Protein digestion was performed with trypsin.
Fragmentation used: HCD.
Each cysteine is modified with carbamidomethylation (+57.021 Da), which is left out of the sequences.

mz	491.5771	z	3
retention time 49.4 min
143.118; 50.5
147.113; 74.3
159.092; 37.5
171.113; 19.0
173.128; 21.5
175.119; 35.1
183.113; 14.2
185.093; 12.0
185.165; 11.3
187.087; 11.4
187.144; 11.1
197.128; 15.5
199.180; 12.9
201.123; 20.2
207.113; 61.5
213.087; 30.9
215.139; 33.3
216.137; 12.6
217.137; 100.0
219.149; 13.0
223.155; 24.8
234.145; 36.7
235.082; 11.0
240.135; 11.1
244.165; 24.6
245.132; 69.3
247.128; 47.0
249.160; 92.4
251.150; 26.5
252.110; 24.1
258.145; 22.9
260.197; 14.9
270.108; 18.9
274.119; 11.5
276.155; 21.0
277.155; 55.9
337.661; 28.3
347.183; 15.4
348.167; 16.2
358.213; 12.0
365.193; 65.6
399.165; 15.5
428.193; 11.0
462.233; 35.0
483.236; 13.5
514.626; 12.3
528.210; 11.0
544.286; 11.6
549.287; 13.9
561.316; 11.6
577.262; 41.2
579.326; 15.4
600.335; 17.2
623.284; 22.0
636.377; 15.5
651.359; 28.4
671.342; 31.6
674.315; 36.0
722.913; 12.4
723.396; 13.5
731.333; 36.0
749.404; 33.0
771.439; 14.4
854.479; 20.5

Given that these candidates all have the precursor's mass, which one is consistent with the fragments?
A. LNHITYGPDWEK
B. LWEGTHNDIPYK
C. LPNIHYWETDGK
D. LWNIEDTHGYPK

The answer is A.

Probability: 99%
Identified fragments:
147.113	y(1)
365.193	b(3)
577.262	y(4)
159.092	W immonium
674.315	y(5)
731.333	y(6)
462.233	y(3)
337.661	y(5)++
258.145	y(2)-H2O
276.155	y(2)
270.108	int. GPD
348.167	b(3)-NH3
399.165	int. PDW
579.326	b(5)
347.183	b(3)-H2O
561.316	b(5)-H2O
528.210	int. PDWE